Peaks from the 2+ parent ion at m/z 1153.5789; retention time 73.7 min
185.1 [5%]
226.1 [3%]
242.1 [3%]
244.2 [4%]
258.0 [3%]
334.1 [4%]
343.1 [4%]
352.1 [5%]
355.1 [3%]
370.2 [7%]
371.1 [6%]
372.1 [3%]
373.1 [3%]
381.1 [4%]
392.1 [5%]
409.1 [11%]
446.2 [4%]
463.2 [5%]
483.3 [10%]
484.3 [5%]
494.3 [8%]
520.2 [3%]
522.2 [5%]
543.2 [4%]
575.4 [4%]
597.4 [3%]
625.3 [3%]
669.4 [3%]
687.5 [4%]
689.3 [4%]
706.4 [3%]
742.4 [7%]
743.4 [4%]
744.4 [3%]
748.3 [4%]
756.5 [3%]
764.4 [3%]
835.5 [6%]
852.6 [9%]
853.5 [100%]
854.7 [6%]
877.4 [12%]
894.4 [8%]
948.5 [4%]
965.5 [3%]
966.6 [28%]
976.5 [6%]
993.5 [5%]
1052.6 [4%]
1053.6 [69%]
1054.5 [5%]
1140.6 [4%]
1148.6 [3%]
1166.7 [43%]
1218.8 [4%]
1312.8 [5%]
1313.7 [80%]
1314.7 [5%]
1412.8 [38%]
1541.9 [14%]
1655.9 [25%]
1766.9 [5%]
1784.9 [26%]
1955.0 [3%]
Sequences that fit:
- GMYGIENEVFLSLPC[Carbamidomethyl]ILNAR[Label:13C(6)15N(4)] (prob. 0.99)
Modifications: carbamidomethylation on C15 and a heavy SILAC label on R20 | Elemental formula: C96[13C]6H162N22[15N]4O30S2 | Calculated monoisotopic mass: 2305.1474 Da | Precursor mass error: -1.8 ppm | Bond coverage: 15 of 19 | Protein: L-lactate dehydrogenase B chain (LDHB, P07195) | Position in protein: 280-299 | Neutral mass: 2305.143 Da | Residues whose order the peaks leave open: G1-Y3, C15-I16, N18-A19
Fragment ions: 853.5: y7, 1313.7: y11, 1053.6: y9, 1166.7: y10, 1412.8: y12, 966.6: y8, 1784.9: y15, 1655.9: y14, 1541.9: y13, 877.4: b8-NH3, 409.1: b4, 483.3: y4, 494.3: a5, 894.4: b8, 370.2: y3, 835.5: y7-H2O, 976.5: b9-NH3, 854.7: y7 13C, 1314.7: y11 13C, 522.2: b5, 1054.5: y9 13C, 1766.9: y15-H2O, 185.1: y1, 352.1: b3, 392.1: b4-NH3, 993.5: b9, 334.1: b3-H2O, 381.1: a4, 948.5: y8-H2O, 1140.6: b10, 748.3: b7-NH3, 1148.6: y10-H2O, 965.5: a9, 1955.0: y17, 756.5: y6

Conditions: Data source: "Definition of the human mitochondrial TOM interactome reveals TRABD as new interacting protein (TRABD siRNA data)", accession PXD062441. The sample was prepared from Homo sapiens. Conditions of this sample: strain: HEK293 Flp-In T-REx; material: whole cell lysate; medium: SILAC DMEM high glucose with 10% dialyzed FBS; time: 72 h after siRNA transfection; silac mix: TRABD siRNA versus non-targeting siRNA. Protease: trypsin. Acquired on Orbitrap Ascend with HCD. Fragments were measured at unit resolution, so match them within 0.5 m/z.